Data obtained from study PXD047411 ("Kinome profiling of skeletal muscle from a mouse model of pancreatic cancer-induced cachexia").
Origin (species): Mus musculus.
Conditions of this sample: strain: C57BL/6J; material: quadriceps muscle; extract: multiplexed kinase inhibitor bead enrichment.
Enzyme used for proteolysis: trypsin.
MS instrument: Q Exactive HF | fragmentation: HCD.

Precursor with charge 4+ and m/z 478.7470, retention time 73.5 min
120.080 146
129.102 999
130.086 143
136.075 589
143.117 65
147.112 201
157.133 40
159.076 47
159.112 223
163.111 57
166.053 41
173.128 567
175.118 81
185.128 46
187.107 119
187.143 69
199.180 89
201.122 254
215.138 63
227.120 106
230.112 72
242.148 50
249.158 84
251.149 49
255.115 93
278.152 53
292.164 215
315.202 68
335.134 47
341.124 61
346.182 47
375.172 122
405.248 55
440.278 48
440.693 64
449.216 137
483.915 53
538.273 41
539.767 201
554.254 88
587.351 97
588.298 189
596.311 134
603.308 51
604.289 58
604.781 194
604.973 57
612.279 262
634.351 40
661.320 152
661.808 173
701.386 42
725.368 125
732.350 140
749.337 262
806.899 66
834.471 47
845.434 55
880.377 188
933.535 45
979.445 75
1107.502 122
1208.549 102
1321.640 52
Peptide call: VSIYKLTGAVMHYGNMK
Confidence: confident, 99%
Modifications: none
Formula: C86H138N22O23S2
Calculated mass: 1910.9747 Da
Order not shown by the fragments: G8-A9, G14-N15
Peak identities:
y1-H2O: 129.102
y1-NH3: 130.086
immonium Y: 136.075
y1: 147.112
int TG: 159.076
a2: 159.112
int SI-CO: 173.128
b2: 187.107
int LT-CO: 187.143
int SI: 201.122
int LT: 215.138
int TGA: 230.112
y2: 278.152
int YK: 292.164
int YGN: 335.134
y6(2+): 375.172
int IYK: 405.248
y7(2+): 440.693
y4: 449.216
y13(3+): 483.915
y14(3+): 538.273
y10(2+): 554.254
y11(2+): 604.781
y16(3+): 604.973
y5: 612.279
y12(2+): 661.320
y13(2+): 725.368
y6: 749.337
y14(2+): 806.899
y7: 880.377
b9: 933.535
y8: 979.445
y10: 1107.502
y11: 1208.549
y12: 1321.640